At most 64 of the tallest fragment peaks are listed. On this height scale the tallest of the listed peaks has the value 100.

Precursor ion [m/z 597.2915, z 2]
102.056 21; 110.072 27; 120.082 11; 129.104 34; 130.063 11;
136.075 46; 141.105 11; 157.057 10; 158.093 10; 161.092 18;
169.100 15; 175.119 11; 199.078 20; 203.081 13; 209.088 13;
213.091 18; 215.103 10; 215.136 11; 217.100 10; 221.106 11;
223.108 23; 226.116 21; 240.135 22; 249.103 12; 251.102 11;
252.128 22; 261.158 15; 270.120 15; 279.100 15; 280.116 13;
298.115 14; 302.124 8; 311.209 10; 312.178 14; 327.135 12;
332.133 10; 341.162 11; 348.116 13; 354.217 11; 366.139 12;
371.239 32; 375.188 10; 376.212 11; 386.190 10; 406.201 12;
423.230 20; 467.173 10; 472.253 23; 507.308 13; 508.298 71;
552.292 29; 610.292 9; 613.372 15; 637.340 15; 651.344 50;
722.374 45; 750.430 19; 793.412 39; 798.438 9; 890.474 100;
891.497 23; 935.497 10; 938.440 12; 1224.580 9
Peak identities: {"175.119": "y1", "423.230": "y3", "651.344": "y5", "722.374": "y6", "793.412": "y7", "890.474": "y8", "158.093": "y1-NH3", "406.201": "y3-NH3", "157.057": "b2-H2O", "240.135": "PAA internal", "120.082": "imm(F)"}
Top candidate: SSEPAAVETFR
Confidence: confident
PTMs: none
Calculated mass: 1192.5724 Da
Error: -3.3 ppm
Explained intensity: 27%
Taxon: Oryctolagus cuniculus
Precursor neutral mass: 1192.568 Da

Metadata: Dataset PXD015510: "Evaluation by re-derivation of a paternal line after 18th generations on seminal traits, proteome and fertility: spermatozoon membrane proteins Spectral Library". The sample derives from Oryctolagus cuniculus cuniculus. Pooled sperm membrane protein extracts resolved by 1D SDS-PAGE, 5 gel slices in-gel trypsin digested; nanoLC C18 30-min gradient on TripleTOF 5600, data-dependent acquisition for SWATH spectral library. Peptides were generated by digestion with trypsin. The mass spectrometer used for acquisition was TripleTOF 5600.